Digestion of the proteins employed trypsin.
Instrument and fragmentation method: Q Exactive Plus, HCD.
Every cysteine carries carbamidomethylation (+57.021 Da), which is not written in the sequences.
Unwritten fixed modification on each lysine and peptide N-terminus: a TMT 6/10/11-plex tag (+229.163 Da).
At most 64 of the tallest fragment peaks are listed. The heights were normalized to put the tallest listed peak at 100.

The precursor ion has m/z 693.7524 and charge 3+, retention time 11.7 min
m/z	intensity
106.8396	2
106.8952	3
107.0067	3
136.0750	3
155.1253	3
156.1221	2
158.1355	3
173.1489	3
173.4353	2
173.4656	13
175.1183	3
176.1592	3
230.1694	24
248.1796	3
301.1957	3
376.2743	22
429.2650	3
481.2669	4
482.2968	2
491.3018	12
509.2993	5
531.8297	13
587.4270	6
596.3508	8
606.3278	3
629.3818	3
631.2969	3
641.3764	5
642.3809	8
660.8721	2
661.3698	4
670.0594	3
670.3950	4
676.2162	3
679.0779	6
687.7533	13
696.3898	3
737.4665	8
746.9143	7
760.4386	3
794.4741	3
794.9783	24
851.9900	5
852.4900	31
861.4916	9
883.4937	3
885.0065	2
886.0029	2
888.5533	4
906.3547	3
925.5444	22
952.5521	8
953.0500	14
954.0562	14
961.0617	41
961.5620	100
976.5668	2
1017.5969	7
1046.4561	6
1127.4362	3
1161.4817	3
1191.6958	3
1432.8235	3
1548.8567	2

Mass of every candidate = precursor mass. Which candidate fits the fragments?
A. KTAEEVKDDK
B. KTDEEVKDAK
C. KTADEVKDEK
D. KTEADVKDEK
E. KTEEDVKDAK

A, KTAEEVKDDK. In terms of matched b and y ions, the counts are 17 for A, 5 for B, 6 for C, 8 for D and 5 for E.

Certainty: 99%
Peaks accounted for: 376.2743 -> y1, 491.3018 -> y2, 606.3278 -> y3, 482.2968 -> y4^2, 531.8297 -> y5^2, 1191.6958 -> y6, 596.3508 -> y6^2, 660.8721 -> y7^2, 696.3898 -> y8^2, 746.9143 -> y9^2, 587.4270 -> b1, 888.5533 -> b4, 1017.5969 -> b5, 509.2993 -> b5^2, 737.4665 -> b7^2, 794.9783 -> b8^2, 852.4900 -> b9^2, 687.7533 -> prec-H2O^3, 230.1694 -> intact tag